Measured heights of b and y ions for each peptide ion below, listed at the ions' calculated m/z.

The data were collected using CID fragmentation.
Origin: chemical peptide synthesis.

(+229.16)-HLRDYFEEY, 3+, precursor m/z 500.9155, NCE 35
182.081, int 7 [y1]
311.124, int 1 [y2]
457.756, int 1 [b5²⁺]
480.313, int 2 [b2]
531.290, int 5 [b6²⁺]
595.811, int 13 [b7²⁺]
660.333, int 100 [b8²⁺]

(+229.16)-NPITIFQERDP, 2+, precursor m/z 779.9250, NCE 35
344.213, int 16 [b1]
387.199, int 4 [y3]
441.266, int 2 [b2]
516.241, int 1 [y4]
554.350, int 5 [b3]
644.300, int 2 [y5]
655.398, int 7 [b4]
664.880, int 24 [b9²⁺]
722.393, int 100 [b10²⁺]
768.482, int 6 [b5]
791.368, int 5 [y6]
904.452, int 4 [y7]
915.550, int 6 [b6]
1005.500, int 8 [y8]
1043.609, int 3 [b7]
1118.584, int 3 [y9]
1172.651, int 6 [b8]
1215.637, int 32 [y10]

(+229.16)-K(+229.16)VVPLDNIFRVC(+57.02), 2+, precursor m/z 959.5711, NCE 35
434.218, int 1 [y3]
555.868, int 7 [b6²⁺]
581.286, int 2 [y4]
587.428, int 33 [b1]
612.889, int 12 [b7²⁺]
669.431, int 9 [b8²⁺]
686.497, int 29 [b2]
694.370, int 2 [y5]
742.966, int 4 [b9²⁺]
785.565, int 42 [b3]
808.413, int 100 [y6]
821.016, int 42 [b10²⁺]
870.550, int 19 [b11²⁺]
882.618, int 9 [b4]
923.440, int 6 [y7]
995.702, int 5 [b5]
1036.524, int 1 [y8]
1110.729, int 81 [b6]
1133.577, int 37 [y9]
1224.772, int 5 [b7]
1232.646, int 14 [y10]
1331.714, int 17 [y11]
1337.856, int 4 [b8]
1484.924, int 3 [b9]

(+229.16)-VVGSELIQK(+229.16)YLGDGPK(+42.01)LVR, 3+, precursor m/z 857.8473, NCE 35
329.239, int 4 [b1]
428.307, int 3 [b2]
485.328, int 2 [b3]
572.361, int 1 [b4]
654.430, int 1 [y5]
701.403, int 5 [b5]
706.948, int 9 [b9²⁺]
711.451, int 64 [y6]
758.956, int 4 [y11²⁺]
788.479, int 12 [b10²⁺]
814.487, int 7 [b6]
822.985, int 3 [y12²⁺]
826.478, int 3 [y7]
845.021, int 9 [b11²⁺]
873.532, int 2 [b12²⁺]
879.527, int 1 [y13²⁺]
883.500, int 6 [y8]
927.571, int 4 [b7]
931.045, int 100 [b13²⁺]
936.069, int 3 [y14²⁺]
959.556, int 2 [b14²⁺]
996.584, int 4 [y9]
1000.591, int 2 [y15²⁺]
1008.083, int 1 [b15²⁺]
1044.107, int 1 [y16²⁺]
1055.630, int 2 [b8]
1072.617, int 7 [y17²⁺]
1093.135, int 3 [b16²⁺]
1122.152, int 9 [y18²⁺]
1149.677, int 4 [b17²⁺]
1159.647, int 4 [y10]
1199.212, int 4 [b18²⁺]

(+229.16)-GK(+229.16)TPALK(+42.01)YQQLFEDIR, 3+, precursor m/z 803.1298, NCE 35
288.203, int 26 [y2]
373.252, int 2 [b3²⁺]
403.230, int 2 [y3]
457.297, int 9 [b5²⁺]
513.839, int 10 [b6²⁺]
532.273, int 2 [y4]
598.892, int 27 [b7²⁺]
644.450, int 2 [b2]
679.341, int 8 [y5]
680.424, int 19 [b8²⁺]
744.453, int 22 [b9²⁺]
745.497, int 8 [b3]
792.425, int 5 [y6]
808.482, int 17 [b10²⁺]
842.550, int 2 [b4]
865.024, int 21 [b11²⁺]
913.587, int 4 [b5]
920.484, int 6 [y7]
938.558, int 8 [b12²⁺]
1003.080, int 10 [b13²⁺]
1026.671, int 6 [b6]
1048.542, int 7 [y8]
1060.593, int 100 [b14²⁺]
1061.099, int 25 [y15²⁺]
1117.135, int 2 [b15²⁺]
1196.777, int 6 [b7]
1211.605, int 10 [y9]
1359.840, int 3 [b8]
1381.711, int 3 [y10]
1487.899, int 1 [b9]
1494.795, int 1 [y11]
1662.885, int 1 [y13]

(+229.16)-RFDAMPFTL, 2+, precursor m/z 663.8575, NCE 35
233.150, int 7 [y2]
360.206, int 11 [b4²⁺]
380.218, int 2 [y3]
386.271, int 5 [b1]
425.726, int 27 [b5²⁺]
474.252, int 49 [b6²⁺]
477.271, int 39 [y4]
533.340, int 31 [b2]
547.786, int 85 [b7²⁺]
598.310, int 64 [b8²⁺]
608.311, int 41 [y5]
648.367, int 53 [b3]
679.348, int 3 [y6]
719.404, int 17 [b4]
850.444, int 100 [b5]
1094.565, int 24 [b7]
1195.613, int 2 [b8]

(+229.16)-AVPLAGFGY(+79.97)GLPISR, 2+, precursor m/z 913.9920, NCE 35
262.151, int 1 [y2]
301.207, int 25 [b1]
400.276, int 54 [b2]
443.215, int 3 [y7²⁺]
472.288, int 18 [y4]
497.328, int 2 [b3]
585.372, int 3 [y5]
609.289, int 1 [y11²⁺]
610.413, int 13 [b4]
642.393, int 5 [y6]
681.450, int 14 [b5]
714.358, int 5 [y13²⁺]
738.471, int 7 [b6]
763.892, int 2 [y14²⁺]
885.423, int 18 [y7]
942.444, int 13 [y8]
1089.513, int 8 [y9]
1146.534, int 23 [y10]
1185.591, int 3 [b9]
1217.571, int 20 [y11]
1242.612, int 4 [b10]
1330.656, int 13 [y12]
1355.696, int 22 [b11]
1427.708, int 100 [y13]
1452.749, int 1 [b12]
1526.777, int 5 [y14]
1565.833, int 7 [b13]
1652.865, int 2 [b14]

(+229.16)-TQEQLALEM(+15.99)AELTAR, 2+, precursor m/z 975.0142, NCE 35
460.288, int 20 [y4]
588.319, int 40 [b3]
900.499, int 100 [b6]
1013.583, int 40 [b7]
1120.567, int 20 [y10]
1142.625, int 40 [b8]

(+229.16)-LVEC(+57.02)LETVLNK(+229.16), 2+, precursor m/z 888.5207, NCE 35
343.254, int 50 [b1]
376.276, int 33 [y1]
442.323, int 46 [b2]
490.319, int 52 [y2]
571.365, int 66 [b3]
603.403, int 100 [y3]
702.471, int 42 [y4]
731.396, int 46 [b4]
803.519, int 75 [y5]
844.480, int 46 [b5]
932.561, int 55 [y6]
973.523, int 75 [b6]
1045.646, int 34 [y7]
1074.570, int 46 [b7]
1173.639, int 41 [b8]
1205.676, int 67 [y8]
1286.723, int 49 [b9]
1334.719, int 68 [y9]
1400.766, int 24 [b10]
1433.787, int 56 [y10]